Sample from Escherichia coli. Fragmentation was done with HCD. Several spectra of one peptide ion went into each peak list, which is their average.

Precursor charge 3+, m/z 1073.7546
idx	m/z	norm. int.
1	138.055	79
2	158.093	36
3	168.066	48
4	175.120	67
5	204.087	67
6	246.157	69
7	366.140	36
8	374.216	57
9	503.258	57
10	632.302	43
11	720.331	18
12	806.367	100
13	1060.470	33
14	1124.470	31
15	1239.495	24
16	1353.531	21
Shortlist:
#1 NASNDGSEGMLGAGTGM[+15.9949]DANGGN[+0.9840]GNM[+15.9949]SSEEQAR | 45%
#2 NASNDGSEGM[+15.9949]LGAGTGMDANGGN[+0.9840]GNM[+15.9949]SSEEQAR | 45%
Protein's organism: Escherichia coli
What each peak is for the leading candidate:
- a2, 158.09
- y1, 175.12
- y2, 246.16
- y3, 374.22
- y4, 503.26
- y5, 632.30
- y7, 806.37
- y10-CH4SO, 1060.47
- y10, 1124.47
- y11, 1239.50
- y13, 1353.53